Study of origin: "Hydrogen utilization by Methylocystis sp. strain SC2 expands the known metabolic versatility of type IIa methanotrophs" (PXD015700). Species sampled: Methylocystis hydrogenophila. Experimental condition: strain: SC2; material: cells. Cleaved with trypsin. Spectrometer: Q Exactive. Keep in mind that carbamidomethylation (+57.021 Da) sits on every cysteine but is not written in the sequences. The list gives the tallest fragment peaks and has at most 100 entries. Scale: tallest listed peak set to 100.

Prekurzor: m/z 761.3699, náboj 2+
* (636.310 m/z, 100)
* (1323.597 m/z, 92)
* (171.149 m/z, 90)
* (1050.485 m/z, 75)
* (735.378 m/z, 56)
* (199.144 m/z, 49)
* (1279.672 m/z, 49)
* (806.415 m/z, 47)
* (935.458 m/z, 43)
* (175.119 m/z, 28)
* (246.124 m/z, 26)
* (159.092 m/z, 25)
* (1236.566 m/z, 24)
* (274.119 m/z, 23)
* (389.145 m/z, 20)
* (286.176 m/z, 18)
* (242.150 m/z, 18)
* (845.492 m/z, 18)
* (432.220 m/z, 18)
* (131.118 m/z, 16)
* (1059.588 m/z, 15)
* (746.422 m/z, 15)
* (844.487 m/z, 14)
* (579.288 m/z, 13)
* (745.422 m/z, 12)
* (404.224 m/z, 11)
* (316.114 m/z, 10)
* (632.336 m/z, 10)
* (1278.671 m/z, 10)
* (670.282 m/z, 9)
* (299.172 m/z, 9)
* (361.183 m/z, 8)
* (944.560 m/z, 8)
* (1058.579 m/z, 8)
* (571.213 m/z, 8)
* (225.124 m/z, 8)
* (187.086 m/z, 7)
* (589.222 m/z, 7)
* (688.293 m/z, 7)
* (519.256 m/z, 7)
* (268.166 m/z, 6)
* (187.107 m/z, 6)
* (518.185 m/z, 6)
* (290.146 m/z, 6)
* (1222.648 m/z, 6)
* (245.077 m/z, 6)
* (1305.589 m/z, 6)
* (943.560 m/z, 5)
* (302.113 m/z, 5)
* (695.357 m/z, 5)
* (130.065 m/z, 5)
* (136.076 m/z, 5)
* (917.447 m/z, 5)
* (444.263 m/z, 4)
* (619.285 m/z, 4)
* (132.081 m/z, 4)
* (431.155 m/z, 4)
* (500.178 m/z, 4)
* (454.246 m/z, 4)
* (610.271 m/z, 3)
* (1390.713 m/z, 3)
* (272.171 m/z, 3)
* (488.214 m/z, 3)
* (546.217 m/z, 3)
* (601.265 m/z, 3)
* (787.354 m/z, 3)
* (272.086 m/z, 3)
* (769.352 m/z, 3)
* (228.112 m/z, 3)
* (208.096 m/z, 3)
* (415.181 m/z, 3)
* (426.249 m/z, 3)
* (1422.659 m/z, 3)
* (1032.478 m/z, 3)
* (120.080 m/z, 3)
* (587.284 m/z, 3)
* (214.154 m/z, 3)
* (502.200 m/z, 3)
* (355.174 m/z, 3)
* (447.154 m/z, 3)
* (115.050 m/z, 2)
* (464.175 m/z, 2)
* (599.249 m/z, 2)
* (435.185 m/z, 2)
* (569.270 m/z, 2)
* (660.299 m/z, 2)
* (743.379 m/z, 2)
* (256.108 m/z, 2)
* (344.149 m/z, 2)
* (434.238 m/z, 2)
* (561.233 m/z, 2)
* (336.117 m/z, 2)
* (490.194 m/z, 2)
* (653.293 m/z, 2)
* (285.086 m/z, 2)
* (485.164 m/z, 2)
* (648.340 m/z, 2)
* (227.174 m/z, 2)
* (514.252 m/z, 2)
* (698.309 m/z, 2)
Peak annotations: 175.119 y1, 290.146 y2, 361.183 y3, 432.220 y4, 579.288 y5, 636.310 y6, 735.378 y7, 806.415 y8, 935.458 y9, 1050.485 y10, 1236.566 y11, 1323.597 y12, 1422.659 y13, 199.144 b2, 286.176 b3, 587.284 b5, 787.354 b7, 619.285 y6-NH3, 917.447 y9-H2O, 1032.478 y10-H2O, 610.271 y11-NH3++, 1305.589 y12-H2O, 653.293 y12-H2O++, 268.166 b3-H2O, 454.246 b4-H2O, 569.270 b5-H2O, 698.309 b6-H2O, 769.352 b7-H2O, 171.149 a2, 187.107 int. VS, 245.077 int. DE, 246.124 int. SW-CO, 256.108 int. SW-H2O, 274.119 int. SW, 302.113 int. WD, 316.114 int. DEA, 389.145 int. SWD, 415.181 int. DEAV, 431.155 int. WDE, 488.214 int. VSWD, 518.185 int. SWDE, 120.080 imm(F), 159.092 imm(W)
Proposed sequence: VVSWDEAVGFAADR [near certain]
Mods: none
Formula: C68H100N18O22
Theoretical neutral mass: 1520.7260 Da
Precursor mass error: -0.5 ppm
Intensity explained: 70%
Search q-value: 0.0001
From protein: Formate dehydrogenase subunit alpha (EHO51_01455, A0A3G8M0L5)
Protein positions: 321-334